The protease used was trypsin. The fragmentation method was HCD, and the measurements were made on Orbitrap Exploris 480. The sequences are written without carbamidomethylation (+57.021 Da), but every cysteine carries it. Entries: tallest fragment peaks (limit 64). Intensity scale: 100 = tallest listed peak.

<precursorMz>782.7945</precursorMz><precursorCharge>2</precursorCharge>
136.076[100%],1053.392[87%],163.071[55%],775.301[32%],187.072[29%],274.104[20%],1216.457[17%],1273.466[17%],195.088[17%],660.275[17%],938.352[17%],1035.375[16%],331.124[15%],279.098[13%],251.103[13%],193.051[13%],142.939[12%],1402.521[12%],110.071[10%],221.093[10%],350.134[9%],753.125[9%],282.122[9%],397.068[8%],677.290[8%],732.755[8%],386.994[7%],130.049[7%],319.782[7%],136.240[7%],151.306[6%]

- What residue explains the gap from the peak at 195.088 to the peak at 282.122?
  The match is serine (S): gap 87.034, residue mass 87.032.

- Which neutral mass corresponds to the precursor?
  It is 1563.574 Da, since (m/z − 1.00728) × 2 gives that value.

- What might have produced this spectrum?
  HGSYGSADYDYGESG, probability 99%

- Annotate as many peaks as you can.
  110.071 (imm. H), 136.076 (imm. Y), 163.071 (y2), 187.072 (int(AD)), 195.088 (b2), 221.093 (int(YG)), 251.103 (int(SY)), 274.104 (y3-H2O), 279.098 (int(DY)), 282.122 (b3), 331.124 (y4-H2O), 350.134 (int(ADY)), 660.275 (b7), 775.301 (b8), 1035.375 (b10-H2O), 1053.392 (b10), 1216.457 (b11), 1273.466 (b12), 1402.521 (b13)